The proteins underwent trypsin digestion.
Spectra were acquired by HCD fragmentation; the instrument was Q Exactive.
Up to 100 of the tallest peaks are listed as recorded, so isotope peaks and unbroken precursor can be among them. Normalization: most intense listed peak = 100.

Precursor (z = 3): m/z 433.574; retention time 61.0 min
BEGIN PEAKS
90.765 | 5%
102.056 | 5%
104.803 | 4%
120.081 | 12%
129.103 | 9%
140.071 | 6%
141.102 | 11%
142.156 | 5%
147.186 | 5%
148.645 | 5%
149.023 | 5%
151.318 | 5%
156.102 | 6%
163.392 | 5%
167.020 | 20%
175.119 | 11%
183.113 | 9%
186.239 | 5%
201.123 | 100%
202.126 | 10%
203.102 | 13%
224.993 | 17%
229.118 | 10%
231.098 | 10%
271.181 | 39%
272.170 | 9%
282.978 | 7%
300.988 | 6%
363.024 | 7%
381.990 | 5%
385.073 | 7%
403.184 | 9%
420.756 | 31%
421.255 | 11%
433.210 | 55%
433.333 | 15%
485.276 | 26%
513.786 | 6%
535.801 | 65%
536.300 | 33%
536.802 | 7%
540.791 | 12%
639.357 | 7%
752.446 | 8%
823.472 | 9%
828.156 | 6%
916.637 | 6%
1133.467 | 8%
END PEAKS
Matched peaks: y1 +R 175.12, y2 +P 272.17, y4++ +RL 271.18, y7++ +ALD 420.76, y8++ +E 485.28, y9++ +T 535.80, b2 +DL 229.12, y5-NH3 639.36, y6-NH3 752.45, y7-NH3 823.47, a2 201.12, internal TE-CO 203.10, internal TE 231.10, imm E 102.06, a2 isotope 202.13, y7++ isotope 421.26, y9++ isotope 536.30, y9++ 2nd isotope 536.80
First choice: DLTEALDRLPR - confident, 99%
Modified residues: none
Theoretical neutral mass: 1297.6990 Da
Cleavages seen: 6 of 10
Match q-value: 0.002